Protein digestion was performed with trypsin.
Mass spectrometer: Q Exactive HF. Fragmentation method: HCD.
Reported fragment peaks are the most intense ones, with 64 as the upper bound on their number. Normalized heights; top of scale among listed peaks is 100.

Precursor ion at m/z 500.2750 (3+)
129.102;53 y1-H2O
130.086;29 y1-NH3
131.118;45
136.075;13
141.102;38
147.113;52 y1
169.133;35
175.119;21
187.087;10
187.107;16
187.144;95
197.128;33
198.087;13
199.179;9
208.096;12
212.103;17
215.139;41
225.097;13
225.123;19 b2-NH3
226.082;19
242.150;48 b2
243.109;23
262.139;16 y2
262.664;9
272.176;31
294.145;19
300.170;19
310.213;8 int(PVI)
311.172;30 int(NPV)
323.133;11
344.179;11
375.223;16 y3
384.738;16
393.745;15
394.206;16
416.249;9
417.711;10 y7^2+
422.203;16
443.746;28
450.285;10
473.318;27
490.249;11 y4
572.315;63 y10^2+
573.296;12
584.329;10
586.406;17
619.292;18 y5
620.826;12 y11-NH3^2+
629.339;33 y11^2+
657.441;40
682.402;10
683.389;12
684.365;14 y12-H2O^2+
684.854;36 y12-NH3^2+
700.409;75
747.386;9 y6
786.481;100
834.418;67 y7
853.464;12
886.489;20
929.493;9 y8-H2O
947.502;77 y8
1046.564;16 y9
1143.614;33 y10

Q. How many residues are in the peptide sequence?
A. Number of residues: 13.

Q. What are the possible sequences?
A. {"IQNPVISKEDLDK": "high, 99%"}

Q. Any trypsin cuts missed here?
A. Count: 1. Location: after K8.

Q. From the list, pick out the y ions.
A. y1, y2, y3, y4, y5, y6, y7, y8, y9, y10 and y11.